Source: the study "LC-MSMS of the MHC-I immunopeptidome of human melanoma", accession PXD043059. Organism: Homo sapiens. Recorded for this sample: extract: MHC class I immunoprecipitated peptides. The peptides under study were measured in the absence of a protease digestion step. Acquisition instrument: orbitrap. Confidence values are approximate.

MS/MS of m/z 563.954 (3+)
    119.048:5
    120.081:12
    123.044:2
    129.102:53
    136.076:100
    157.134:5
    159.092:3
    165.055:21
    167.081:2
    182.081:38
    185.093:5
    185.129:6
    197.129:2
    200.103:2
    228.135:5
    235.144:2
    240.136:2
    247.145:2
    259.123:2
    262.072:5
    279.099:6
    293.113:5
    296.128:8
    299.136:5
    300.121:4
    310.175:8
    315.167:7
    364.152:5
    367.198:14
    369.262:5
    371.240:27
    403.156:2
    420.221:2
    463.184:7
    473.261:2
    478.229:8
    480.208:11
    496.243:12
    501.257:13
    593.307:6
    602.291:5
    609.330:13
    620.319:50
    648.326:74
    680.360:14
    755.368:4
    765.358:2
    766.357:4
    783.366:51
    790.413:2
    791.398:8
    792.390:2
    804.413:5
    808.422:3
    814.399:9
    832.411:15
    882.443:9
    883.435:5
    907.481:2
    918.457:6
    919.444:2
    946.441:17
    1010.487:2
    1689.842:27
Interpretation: KQYEAYVQALEGKY
Match confidence: secure, 99%
Molecular formula: C78H116N18O24 | Calculated mass: 1688.8410 Da | Intensity explained: 44% | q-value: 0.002 | Protein match: Pre-mRNA-splicing regulator WTAP (WTAP, Q15007) | Residues: 31-44
Peak annotations: 182.081 -> y1 | 310.175 -> y2 | 367.198 -> y3 | 496.243 -> y4 | 609.330 -> y5 | 680.360 -> y6 | 808.422 -> y7 | 907.481 -> y8 | 420.221 -> b3 | 783.366 -> b6 | 882.443 -> b7 | 1010.487 -> b8 | 478.229 -> y4-H2O | 790.413 -> y7-H2O | 791.398 -> y7-NH3 | 240.136 -> b2-NH3 | 602.291 -> b5-H2O | 765.358 -> b6-H2O | 755.368 -> a6 | 1689.842 -> parent | 315.167 -> internal-EGK | 364.152 -> internal-YEA | 136.076 -> imm. Y